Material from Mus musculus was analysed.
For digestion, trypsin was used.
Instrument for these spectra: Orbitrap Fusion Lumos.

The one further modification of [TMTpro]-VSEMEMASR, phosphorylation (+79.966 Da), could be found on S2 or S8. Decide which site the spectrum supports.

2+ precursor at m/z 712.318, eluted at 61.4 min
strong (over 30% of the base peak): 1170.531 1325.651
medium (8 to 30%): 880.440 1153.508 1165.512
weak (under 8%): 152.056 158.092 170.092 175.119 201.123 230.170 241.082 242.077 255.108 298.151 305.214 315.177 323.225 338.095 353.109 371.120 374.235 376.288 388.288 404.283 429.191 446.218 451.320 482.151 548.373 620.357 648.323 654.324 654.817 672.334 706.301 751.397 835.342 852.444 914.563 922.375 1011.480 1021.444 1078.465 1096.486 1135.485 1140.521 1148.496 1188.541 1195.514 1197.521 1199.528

S8 fits b3 at 620.357, b4 at 751.397 and b5 at 880.440; the alternative, S2, fails to. Site = S8; peptide = [TMTpro]-VSEMEMAS[Phospho]R.

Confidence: 0.99
Explained peaks:
158.092	y1-NH3
175.119	y1
305.214	cleaved tag
315.177	y3-H3PO4
376.288	a1
404.283	b1
446.218	y4-H3PO4
620.357	b3
706.301	y6-H3PO4
751.397	b4
835.342	y7-H3PO4
852.444	a5
880.440	b5
922.375	y8-H3PO4
1011.480	b6